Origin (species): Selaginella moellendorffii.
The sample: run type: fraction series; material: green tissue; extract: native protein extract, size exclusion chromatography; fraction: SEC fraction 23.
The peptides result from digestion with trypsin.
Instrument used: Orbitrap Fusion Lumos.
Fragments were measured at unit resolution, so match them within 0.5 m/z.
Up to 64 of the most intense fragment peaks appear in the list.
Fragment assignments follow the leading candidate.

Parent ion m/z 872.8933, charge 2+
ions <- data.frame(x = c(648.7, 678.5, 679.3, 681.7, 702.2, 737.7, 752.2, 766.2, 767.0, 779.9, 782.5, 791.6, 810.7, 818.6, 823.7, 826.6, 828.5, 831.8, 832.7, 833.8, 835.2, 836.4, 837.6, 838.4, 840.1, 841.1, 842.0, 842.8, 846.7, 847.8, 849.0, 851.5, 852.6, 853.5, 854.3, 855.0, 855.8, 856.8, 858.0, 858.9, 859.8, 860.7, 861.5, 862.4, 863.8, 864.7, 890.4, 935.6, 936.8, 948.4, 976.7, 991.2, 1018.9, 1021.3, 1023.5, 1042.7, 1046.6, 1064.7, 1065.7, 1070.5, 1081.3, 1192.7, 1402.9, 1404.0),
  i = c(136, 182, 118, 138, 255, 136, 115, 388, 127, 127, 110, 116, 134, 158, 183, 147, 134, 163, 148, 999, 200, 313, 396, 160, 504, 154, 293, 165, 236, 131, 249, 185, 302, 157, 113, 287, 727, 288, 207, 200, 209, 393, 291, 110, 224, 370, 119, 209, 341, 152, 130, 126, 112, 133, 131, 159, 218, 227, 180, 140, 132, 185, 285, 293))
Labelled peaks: 678.5 y_6; 935.6 y_8 +AW; 1064.7 y_9 +E; 1192.7 y_10 +Q; 1402.9 y_12 +PL; 702.2 y_12 2+; 766.2 y_13 2+ +Q; 823.7 y_14 2+ +D; 681.7 b_6; 810.7 b_7 +E; 1065.7 y_9 iso1; 1404.0 y_12 iso1
Candidate peptides:
* VDQPLQEAWDDESGR - 98%
Formula: C73H109N21O29
Error: +1.2 ppm
Explained intensity: 19%